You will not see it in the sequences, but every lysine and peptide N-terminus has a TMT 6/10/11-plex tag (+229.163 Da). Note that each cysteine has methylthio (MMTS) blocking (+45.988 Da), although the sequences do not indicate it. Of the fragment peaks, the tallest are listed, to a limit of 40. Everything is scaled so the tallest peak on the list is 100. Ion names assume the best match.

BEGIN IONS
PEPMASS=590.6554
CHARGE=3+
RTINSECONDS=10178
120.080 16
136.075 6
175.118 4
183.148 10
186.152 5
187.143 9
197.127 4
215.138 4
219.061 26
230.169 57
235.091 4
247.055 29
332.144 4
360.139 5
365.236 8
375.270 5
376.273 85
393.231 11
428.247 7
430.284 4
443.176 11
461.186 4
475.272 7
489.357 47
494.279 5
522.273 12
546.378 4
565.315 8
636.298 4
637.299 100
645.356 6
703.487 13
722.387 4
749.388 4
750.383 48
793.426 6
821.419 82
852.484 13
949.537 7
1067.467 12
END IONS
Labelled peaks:
136.075: immonium Y
187.143: int. IT-CO
197.127: int. IT-H2O
215.138: int. IT
219.061: int. PC-CO
230.169: intact tag
247.055: int. PC
360.139: int. PCI
365.236: a1+
376.273: y1+
393.231: b1+
461.186: int. PCIT
475.272: y6++
489.357: y2+
494.279: a2+
522.273: b2+
637.299: b3+
703.487: y4+
722.387: a4+
750.383: b4+
793.426: a5+
821.419: b5+
852.484: y5+
949.537: y6+
1067.467: b7+
Proposed sequence: YEDLAPCITLK [99%]
Modifications: only the fixed ones
Theoretical neutral mass: 1768.9509 Da
Matched intensity: 86%
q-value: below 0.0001
Order not shown by the fragments: I8-T9

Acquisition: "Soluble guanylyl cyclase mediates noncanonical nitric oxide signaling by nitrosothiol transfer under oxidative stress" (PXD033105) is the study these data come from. Organisms in this study: Mus musculus and Rattus norvegicus. Peptides were produced with trypsin as the protease. The measurements were made on Q Exactive HF.